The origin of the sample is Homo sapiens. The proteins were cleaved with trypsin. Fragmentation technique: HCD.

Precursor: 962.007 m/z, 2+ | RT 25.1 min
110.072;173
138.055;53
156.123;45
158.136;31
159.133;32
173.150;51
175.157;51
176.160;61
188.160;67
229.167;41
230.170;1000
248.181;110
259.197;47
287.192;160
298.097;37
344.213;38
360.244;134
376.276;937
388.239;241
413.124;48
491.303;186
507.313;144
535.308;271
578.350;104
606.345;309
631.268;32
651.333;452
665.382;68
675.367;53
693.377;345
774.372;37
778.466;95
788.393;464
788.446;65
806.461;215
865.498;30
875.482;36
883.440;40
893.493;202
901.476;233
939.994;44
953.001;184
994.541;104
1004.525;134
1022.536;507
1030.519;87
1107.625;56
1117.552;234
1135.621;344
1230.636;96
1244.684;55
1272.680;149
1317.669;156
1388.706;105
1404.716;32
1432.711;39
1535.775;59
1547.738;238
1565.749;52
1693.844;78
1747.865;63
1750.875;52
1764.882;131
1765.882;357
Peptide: (tmt)-TFQSLSELHC(cam)DK(tmt)
Assignment confidence: 0.40
Other contenders: (tmt)-TFSQLSELHC(cam)DK(tmt) (0.35); other (0.25)
Two adjacent residues could be the other way round.
Measured neutral mass: 1921.999 Da
Peak identities, assuming the first:
mz,ion
110.072,imm(H)
230.170,cleaved tag
298.097,internal HC(cam)
376.276,y1
413.124,internal HC(cam)D
491.303,y2
578.350,a3
606.345,b3
651.333,y3
665.382,a4
675.367,b4-H2O
693.377,b4
774.372,b11^2
778.466,a5
788.393,y4
788.446,b5-H2O
806.461,b5
865.498,a6
875.482,b6-H2O
893.493,b6
901.476,y5
953.001,p-H2O^2
994.541,a7
1004.525,b7-H2O
1022.536,b7
1030.519,y6
1107.625,a8
1117.552,y7
1135.621,b8
1230.636,y8
1244.684,a9
1272.680,b9
1317.669,y9
1404.716,a10
1432.711,b10
1547.738,b11